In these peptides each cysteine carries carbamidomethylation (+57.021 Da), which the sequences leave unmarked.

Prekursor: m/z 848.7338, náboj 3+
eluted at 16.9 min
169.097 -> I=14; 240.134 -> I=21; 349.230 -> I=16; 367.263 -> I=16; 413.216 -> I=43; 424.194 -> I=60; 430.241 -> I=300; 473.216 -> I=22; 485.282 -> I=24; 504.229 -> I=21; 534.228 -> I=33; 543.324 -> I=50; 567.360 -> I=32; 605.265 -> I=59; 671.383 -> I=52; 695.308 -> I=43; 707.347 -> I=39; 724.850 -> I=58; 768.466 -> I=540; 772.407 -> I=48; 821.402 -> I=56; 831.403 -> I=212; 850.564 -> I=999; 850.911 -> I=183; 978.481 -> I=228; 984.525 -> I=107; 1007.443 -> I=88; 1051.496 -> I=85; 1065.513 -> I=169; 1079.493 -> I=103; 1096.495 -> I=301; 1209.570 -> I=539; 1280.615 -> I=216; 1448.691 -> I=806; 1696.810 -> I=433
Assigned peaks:
| m/z | ion |
|---|---|
| 169.097 | int. AP |
| 240.134 | int. APA |
| 413.216 | y(4)-NH3 |
| 424.194 | b(4) |
| 430.241 | y(4) |
| 543.324 | y(5) |
| 605.265 | b(6)-NH3 |
| 671.383 | y(6) |
| 724.850 | y(14)^2+ |
| 978.481 | y(8) |
| 1007.443 | b(10)-H2O |
| 1065.513 | y(9) |
| 1096.495 | b(11) |
| 1209.570 | y(11) |
| 1280.615 | y(12) |
| 1448.691 | y(14) |
Possible sequences:
1. GHQTPTTNTSAPAAGSSFCQIPASR (confidence 90%)
Modifications: only the fixed ones | Formula: C105H166N34O38S | Calculated monoisotopic mass: 2543.1823 Da | Explained intensity: 50% | Source protein: Uncharacterized protein (CHLRE_02g086600v5, A8I8N5) | Species: Chlamydomonas reinhardtii | Measured neutral mass: 2543.180 Da | Residues whose order the peaks leave open: G1-T4, P5-A11, P12-A13, G15-S16, F18-C19, P22-R25

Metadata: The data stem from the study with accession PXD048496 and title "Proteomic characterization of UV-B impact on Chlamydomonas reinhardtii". The origin of the sample is Chlamydomonas reinhardtii. Proteins were digested with trypsin. The experiment used Q Exactive HF as its mass spectrometer.